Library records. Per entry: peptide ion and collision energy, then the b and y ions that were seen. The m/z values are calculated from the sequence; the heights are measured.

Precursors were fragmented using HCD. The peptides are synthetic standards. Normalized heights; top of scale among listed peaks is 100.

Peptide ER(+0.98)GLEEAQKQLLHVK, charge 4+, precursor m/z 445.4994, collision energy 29
147.113 ... 22 (y1)
246.181 ... 7 (y2)
383.240 ... 18 (y3)
433.285 ... 11 (y7++)
441.586 ... 7 (y11+++)
496.324 ... 11 (y4)
498.288 ... 10 (y13+++)
532.832 ... 34 (y9++)
597.354 ... 32 (y10++)
609.408 ... 6 (y5)
661.875 ... 100 (y11++)
737.467 ... 9 (y6)

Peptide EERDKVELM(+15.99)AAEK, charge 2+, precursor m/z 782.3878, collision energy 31
147.113 ... 43 (y1)
276.155 ... 50 (y2)
347.193 ... 58 (y3)
415.194 ... 16 (b3)
418.230 ... 50 (y4)
530.221 ... 30 (b4)
565.265 ... 20 (y5)
609.295 ... 23 (b10++)
644.814 ... 28 (b11++)
653.345 ... 31 (y11++)
658.315 ... 7 (b5)
678.349 ... 19 (y6)
709.335 ... 59 (b12++)
717.867 ... 100 (y12++)
757.384 ... 24 (b6)
807.392 ... 19 (y7)
886.427 ... 53 (b7)
999.511 ... 36 (b8)
1034.555 ... 9 (y9)
1146.546 ... 10 (b9)
1217.583 ... 11 (b10)
1288.620 ... 26 (b11)
1417.663 ... 19 (b12)

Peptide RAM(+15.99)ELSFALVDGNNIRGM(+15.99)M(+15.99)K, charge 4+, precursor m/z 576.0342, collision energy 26
309.157 ... 2 (b5++)
352.673 ... 7 (b6++)
375.181 ... 1 (b3)
422.869 ... 5 (y11+++)
426.208 ... 4 (b7++)
460.564 ... 5 (y12+++)
461.726 ... 21 (b8++)
484.243 ... 2 (y13+++)
504.223 ... 10 (b4)
518.268 ... 6 (b9++)
526.752 ... 25 (y9++)
533.266 ... 2 (y14+++)
567.802 ... 2 (b10++)
584.266 ... 79 (y10++)
617.308 ... 9 (b5)
633.800 ... 100 (y11++)
654.306 ... 1 (y5)
690.342 ... 62 (y12++)
704.340 ... 21 (b6)
725.861 ... 32 (y13++)
767.390 ... 3 (y6)
799.395 ... 10 (y14++)
842.911 ... 9 (y15++)
851.408 ... 25 (b7)
922.445 ... 37 (b8)
1035.529 ... 10 (b9)